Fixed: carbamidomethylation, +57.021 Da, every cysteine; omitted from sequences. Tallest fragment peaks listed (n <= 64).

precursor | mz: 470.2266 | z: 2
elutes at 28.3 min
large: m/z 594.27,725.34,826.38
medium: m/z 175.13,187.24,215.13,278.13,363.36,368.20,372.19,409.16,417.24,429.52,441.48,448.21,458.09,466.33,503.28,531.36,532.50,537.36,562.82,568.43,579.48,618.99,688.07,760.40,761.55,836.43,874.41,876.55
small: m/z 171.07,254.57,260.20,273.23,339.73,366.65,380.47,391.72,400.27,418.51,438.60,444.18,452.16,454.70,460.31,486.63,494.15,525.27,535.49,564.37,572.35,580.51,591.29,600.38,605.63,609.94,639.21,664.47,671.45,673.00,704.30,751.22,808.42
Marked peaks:
| m/z | ion |
|---|---|
| 278.13 | y2 |
| 409.16 | y3 |
| 466.33 | y4 |
| 537.36 | y5 |
| 594.27 | y6 |
| 725.34 | y7 |
| 826.38 | y8 |
| 215.13 | b2 |
| 531.36 | b6 |
| 260.20 | y2-H2O |
| 448.21 | y4-H2O |
| 808.42 | y8-H2O |
| 187.24 | a2 |
| 503.28 | a6 |
Leading candidate: ITMGAGMMK
Est. probability: 0.99
Chemical formula: C38H70N10O11S3
Precursor mass error: -0.1 ppm
Intensity explained: 53%
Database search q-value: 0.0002
Measured neutral mass: 938.439 Da
Order not fixed by the main ion series: M8-K9

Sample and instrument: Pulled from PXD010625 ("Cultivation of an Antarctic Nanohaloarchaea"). Experimental condition: run type: fraction series; organism: Candidatus Nanohaloarchaeum antarcticus with Halorubrum lacusprofundi (enrichment co-culture); material: cells (whole cell protein extract); extract: SDS-PAGE gel slice, in-gel trypsin digest; fraction: gel slice 52-95 kDa. The peptides result from digestion with trypsin. The experiment used Orbitrap Fusion Lumos as its mass spectrometer. Expect fragment mass errors of up to 0.5 m/z.